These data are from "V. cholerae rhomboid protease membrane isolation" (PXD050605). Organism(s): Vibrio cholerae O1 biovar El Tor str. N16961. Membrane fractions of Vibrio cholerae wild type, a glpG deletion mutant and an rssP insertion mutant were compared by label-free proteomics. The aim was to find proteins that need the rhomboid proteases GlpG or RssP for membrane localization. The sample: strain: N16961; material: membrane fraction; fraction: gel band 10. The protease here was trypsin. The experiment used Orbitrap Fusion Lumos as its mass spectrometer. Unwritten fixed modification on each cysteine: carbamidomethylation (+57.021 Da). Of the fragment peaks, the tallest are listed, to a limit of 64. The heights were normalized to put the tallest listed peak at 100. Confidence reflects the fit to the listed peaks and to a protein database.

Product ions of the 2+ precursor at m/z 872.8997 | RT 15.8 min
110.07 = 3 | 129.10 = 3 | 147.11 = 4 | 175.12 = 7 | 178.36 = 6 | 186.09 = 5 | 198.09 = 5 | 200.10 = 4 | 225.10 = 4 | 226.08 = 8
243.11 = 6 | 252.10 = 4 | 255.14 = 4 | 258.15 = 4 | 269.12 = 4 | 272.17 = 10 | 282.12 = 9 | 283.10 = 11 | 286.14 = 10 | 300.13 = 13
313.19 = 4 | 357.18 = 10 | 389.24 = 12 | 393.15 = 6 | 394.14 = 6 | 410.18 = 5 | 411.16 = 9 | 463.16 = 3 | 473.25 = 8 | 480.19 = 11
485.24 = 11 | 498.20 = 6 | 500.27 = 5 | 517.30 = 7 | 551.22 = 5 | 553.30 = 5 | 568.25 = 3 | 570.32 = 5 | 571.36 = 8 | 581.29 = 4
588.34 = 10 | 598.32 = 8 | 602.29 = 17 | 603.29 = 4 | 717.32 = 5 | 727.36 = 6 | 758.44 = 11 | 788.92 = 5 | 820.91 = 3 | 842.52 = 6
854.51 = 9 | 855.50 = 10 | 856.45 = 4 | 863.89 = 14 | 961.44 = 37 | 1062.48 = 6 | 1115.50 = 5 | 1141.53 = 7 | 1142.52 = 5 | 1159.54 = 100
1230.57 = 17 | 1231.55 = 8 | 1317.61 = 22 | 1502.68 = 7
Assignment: QNGQSAPTPFDESNPR (prob. 99%)
Chemical formula: C72H109N23O28
Precursor error: +2.1 ppm
Backbone bonds with an ion: 12 of 15
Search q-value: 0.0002
Source protein: Inner membrane protein (VC_0873, Q9KTM9)
Protein positions: 86-101
Protein's organism: Vibrio cholerae
Order not fixed by the main ion series: Q1-N2, P9-F10, S13-N14
Fragment ions: {"175.12": "y1", "186.09": "internal GQ", "225.10": "b2-H2O", "226.08": "b2-NH3", "243.11": "b2", "255.14": "y2-NH3", "272.17": "y2", "282.12": "b3-H2O", "283.10": "b3-NH3", "300.13": "b3", "357.18": "internal SAPT", "410.18": "b4-H2O", "411.16": "b4-NH3", "473.25": "y4", "498.20": "b5-NH3", "568.25": "b6-H2O", "602.29": "y5", "717.32": "y6", "863.89": "p-H2O 2+", "961.44": "y8", "1062.48": "y9", "1141.53": "y10-H2O", "1142.52": "y10-NH3", "1159.54": "y10", "1230.57": "y11", "1317.61": "y12", "1502.68": "y14"}